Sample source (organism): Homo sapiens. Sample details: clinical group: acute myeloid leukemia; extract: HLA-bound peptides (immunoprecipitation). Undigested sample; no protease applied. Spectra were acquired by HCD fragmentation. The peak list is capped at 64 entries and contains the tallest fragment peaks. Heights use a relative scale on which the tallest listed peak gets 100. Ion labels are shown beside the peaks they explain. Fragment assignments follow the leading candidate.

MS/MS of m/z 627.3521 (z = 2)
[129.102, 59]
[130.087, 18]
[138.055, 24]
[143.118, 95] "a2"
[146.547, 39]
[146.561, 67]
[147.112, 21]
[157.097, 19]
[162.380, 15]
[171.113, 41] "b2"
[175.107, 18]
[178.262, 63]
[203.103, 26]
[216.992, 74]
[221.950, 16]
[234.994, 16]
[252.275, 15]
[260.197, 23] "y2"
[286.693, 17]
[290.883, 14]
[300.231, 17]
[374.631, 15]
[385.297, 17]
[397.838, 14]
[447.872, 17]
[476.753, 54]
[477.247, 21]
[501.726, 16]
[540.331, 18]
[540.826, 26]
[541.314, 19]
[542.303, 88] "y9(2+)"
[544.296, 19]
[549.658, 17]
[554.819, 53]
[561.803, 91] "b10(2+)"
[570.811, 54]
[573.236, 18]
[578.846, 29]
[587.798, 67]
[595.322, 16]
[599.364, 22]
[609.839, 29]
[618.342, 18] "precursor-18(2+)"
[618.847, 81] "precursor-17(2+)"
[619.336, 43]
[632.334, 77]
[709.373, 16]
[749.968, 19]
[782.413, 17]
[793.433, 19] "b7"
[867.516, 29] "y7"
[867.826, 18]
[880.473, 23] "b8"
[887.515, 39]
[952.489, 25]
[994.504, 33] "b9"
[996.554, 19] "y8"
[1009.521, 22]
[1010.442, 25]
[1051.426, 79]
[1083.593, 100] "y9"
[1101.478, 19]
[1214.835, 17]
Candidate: AVSEHRLSNKL
ID confidence: confident, 99%
Cleavages seen: 7 of 10; From protein: Prostate tumor-overexpressed gene 1 protein (PTOV1, Q86YD1); Protein positions: 82-92; Organism: Homo sapiens; Neutral mass: 1252.690 Da; Residues whose order the peaks leave open: A1-V2, H5-L7